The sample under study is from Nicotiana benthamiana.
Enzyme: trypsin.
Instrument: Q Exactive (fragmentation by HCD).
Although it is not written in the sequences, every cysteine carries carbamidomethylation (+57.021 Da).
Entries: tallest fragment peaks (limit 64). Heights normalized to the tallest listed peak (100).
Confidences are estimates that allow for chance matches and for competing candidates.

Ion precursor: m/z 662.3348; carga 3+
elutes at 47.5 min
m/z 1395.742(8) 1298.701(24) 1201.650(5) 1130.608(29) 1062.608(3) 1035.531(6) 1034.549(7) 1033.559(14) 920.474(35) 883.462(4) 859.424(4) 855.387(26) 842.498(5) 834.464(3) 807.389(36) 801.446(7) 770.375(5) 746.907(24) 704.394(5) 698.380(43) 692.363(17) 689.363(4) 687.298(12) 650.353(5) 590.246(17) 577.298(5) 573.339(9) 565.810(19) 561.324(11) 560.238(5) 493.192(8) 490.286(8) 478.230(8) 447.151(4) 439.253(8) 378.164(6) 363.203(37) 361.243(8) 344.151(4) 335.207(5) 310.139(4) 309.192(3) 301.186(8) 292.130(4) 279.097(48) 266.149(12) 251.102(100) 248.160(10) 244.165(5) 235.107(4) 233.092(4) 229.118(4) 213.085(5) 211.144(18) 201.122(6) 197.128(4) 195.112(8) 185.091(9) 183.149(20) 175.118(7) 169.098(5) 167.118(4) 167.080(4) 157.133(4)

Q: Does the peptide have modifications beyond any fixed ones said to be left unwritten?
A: No modifications to list.

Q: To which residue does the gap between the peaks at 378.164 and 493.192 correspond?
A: Spacing 115.028 -> aspartate (D), residue mass 115.027.

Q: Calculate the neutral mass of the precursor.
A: 1983.983 Da [(m/z − 1.00728) × 3].

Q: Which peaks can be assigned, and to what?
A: PP-28 internal (167.118); PA internal (169.098); PL-28 internal (183.149); DP-28 internal (185.091); PP internal (195.112); LD-28 internal (201.122); PL internal (211.144); DP internal (213.085); LD internal (229.118); y(2) (248.160); a(2) (251.102); PPA internal (266.149); b(2) (279.097); DPP internal (310.139); y(3) (361.243); PPPA internal (363.203); b(3) (378.164); PLLD internal (439.253); DMAE internal (447.151); y(4) (490.286); b(4) (493.192); y(5) (561.324); y(10)^2 (565.810); PPPAPL internal (573.339); b(5) (590.246); b(6) (687.298); y(6) (692.363); y(13)^2 (698.380); y(14)^2 (746.907); y(7) (807.389); b(8) (855.387); y(8) (920.474); y(9) (1033.559); y(10) (1130.608); y(11) (1201.650); y(12) (1298.701); y(13) (1395.742)

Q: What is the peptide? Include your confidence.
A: DYVDPPPAPLLDMAELTK, secure

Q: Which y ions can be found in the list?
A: y2, y3, y4, y5, y6, y7, y8, y9, y10, y11, y12, y13 and y14.

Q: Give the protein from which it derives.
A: Aquaporin PIP2-7-like (LOC104248967, A0A1U7YHP9, Nicotiana sylvestris), residues 17 to 34; it is shared, with other genes numbering 1.